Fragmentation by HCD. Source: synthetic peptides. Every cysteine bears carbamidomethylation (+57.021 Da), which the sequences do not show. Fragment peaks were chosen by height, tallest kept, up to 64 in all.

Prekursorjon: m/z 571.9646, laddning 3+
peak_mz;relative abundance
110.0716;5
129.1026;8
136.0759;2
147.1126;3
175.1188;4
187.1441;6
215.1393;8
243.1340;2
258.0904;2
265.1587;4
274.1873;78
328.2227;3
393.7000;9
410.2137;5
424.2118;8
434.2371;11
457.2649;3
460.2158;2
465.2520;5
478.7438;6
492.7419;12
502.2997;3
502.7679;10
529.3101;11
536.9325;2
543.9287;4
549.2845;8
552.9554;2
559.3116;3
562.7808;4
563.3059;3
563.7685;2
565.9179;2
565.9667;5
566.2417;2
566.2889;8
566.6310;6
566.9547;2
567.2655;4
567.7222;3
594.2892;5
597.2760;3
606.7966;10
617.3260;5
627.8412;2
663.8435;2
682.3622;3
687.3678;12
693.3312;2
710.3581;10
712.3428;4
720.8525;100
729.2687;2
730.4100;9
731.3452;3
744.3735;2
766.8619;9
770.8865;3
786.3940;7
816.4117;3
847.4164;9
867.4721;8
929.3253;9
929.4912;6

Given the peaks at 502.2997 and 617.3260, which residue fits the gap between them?
The gap is 115.0263, which matches aspartate (D), residue mass 115.0269.

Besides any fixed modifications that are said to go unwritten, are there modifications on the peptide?
No, there is none to report.

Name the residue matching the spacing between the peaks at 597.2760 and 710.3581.
gap=113.0821; residue=leucine or isoleucine (L/I); residue mass=113.0841

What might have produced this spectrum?
RSSEHIHHIDLDVR
Match confidence: 0.99

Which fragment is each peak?
110.0716 is immonium H; 175.1188 is y1; 274.1873 is y2; 424.2118 is b7²⁺; 434.2371 is y7²⁺; 460.2158 is b4; 492.7419 is b8²⁺; 502.2997 is y4; 502.7679 is y8²⁺; 549.2845 is b9²⁺; 559.3116 is y9²⁺; 565.9667 is parent-H2O³⁺; 566.2889 is parent-NH3³⁺; 597.2760 is b5; 606.7966 is b10²⁺; 617.3260 is y5; 627.8412 is y10²⁺; 682.3622 is a6; 693.3312 is b6-NH3; 710.3581 is b6; 712.3428 is b12-NH3²⁺; 720.8525 is b12²⁺; 730.4100 is y6; 770.8865 is y13-NH3²⁺; 847.4164 is b7; 867.4721 is y7